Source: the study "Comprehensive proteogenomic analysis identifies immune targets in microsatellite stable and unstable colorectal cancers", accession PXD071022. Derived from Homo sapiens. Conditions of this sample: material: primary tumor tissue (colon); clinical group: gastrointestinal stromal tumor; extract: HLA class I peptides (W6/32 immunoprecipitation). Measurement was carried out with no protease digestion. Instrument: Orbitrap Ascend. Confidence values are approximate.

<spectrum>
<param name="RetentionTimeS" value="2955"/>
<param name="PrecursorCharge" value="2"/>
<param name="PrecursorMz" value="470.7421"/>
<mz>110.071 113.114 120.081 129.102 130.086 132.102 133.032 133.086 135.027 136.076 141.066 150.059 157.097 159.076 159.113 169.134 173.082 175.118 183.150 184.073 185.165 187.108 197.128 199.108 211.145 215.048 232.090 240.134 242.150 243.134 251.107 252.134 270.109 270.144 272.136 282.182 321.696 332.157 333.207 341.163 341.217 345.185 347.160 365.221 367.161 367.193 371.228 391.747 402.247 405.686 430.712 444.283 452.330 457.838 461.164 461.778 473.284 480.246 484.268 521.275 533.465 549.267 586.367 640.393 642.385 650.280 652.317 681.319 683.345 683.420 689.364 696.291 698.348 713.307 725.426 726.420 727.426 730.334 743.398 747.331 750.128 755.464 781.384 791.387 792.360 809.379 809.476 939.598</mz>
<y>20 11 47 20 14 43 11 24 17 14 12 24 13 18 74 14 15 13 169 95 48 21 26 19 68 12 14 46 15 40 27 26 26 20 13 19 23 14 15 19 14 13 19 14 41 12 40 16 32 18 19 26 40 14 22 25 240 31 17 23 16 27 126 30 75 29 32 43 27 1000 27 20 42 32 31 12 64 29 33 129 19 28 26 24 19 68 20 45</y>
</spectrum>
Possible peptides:
1. LPPGDSNQL (90%)
Elemental formula: C40H65N11O15; Mass error: +3.7 ppm; Explained intensity: 16%; Protein: Catenin beta-1 (CTNNB1, P35222); Residues: 766-774; Organism: Homo sapiens; Order not fixed by the main ion series: L1-P2, P3-G4, S6-N7
Explained peaks: [(183.150, "a2"), (211.145, "b2"), (809.379, "b8"), (132.102, "y1"), (681.319, "b7"), (243.134, "y2-17"), (713.307, "y7-17"), (480.246, "b5"), (730.334, "y7"), (549.267, "b6-18"), (781.384, "a8"), (792.360, "b8-17"), (242.150, "y2-18"), (365.221, "b4")]
Probably mixed in: GTVPIAINR (2+, m/z 470.78): b2 159.076, y1 175.118, y3 402.247, y4 473.284, y5 586.367, y6 683.420